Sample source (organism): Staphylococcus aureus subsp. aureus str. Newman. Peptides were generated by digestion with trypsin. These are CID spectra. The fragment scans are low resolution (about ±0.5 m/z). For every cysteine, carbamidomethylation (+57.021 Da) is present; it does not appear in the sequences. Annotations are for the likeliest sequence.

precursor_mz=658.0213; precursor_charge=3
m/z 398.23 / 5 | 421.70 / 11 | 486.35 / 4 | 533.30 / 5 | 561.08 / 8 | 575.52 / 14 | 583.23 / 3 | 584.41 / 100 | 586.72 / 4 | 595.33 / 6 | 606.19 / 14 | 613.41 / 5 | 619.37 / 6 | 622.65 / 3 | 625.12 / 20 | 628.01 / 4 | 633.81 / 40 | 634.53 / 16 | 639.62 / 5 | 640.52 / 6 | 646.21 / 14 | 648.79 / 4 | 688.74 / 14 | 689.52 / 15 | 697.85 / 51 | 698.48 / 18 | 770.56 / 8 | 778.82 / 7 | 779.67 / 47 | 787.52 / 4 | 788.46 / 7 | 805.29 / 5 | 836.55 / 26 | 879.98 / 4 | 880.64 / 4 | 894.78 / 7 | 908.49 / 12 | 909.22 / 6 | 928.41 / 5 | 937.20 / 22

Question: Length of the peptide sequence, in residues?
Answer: Residue count: 17.

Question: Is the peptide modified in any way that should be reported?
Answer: Yes. Modification entry: a heavy SILAC label on R13, a heavy SILAC label on R16 and a heavy SILAC label on R17.

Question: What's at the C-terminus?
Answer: Arginine, symbol R.

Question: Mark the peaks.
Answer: 398.23 (b5-NH3+), 421.70 (y6++), 486.35 (y7++), 561.08 (b6-NH3+), 575.52 (y9-H2O++), 584.41 (y9++), 606.19 (y15+++ or b12-H2O++), 625.12 (y16+++ or y10-H2O++), 633.81 (y10++), 697.85 (y11++), 770.56 (y12-H2O++), 779.67 (y12++), 805.29 (b8+), 836.55 (y13++), 879.98 (y14++), 908.49 (y15++), 937.20 (y16++)

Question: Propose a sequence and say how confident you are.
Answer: VGGSNYQVPVEVR(+10)PER(+10)R(+10)
Confidence: 99%

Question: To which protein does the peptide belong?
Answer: Small ribosomal subunit protein uS7 (rpsG, A6QEJ8), residues 80 to 96.